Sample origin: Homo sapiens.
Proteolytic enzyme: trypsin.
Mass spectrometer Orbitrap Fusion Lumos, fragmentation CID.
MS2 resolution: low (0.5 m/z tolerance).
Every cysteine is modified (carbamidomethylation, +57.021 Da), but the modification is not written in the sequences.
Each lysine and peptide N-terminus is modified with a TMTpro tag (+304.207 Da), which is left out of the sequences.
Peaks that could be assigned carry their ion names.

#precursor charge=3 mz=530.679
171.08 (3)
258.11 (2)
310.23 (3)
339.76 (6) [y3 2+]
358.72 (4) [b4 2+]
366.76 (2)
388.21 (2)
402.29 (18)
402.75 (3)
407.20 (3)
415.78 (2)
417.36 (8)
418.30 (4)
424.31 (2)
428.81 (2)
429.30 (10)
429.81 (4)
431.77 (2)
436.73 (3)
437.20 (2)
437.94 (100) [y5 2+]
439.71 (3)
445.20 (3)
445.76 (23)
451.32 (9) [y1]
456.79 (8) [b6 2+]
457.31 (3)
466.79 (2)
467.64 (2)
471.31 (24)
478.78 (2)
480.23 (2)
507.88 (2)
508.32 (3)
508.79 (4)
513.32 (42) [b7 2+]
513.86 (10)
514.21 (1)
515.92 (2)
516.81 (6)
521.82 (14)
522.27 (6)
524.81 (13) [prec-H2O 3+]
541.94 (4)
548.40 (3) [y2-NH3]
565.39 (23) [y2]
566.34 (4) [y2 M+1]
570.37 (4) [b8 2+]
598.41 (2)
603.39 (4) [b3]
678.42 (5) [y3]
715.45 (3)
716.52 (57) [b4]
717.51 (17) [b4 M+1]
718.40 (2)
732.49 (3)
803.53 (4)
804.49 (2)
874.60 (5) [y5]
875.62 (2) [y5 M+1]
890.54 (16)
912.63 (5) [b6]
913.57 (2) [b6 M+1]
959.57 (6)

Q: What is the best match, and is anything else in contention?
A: NLAIPVINK (firm)

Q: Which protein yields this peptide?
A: Rap1 GTPase-GDP dissociation stimulator 1 (RAP1GDS1, P52306), residues 387 to 395.

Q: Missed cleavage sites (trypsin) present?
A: No missed sites.

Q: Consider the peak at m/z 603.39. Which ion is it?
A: At m/z 603.39 the ion is b3, which denotes the first 3 residues (NLA), charge 1+.

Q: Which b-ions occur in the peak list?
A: b3, b4, b6, b7 and b8.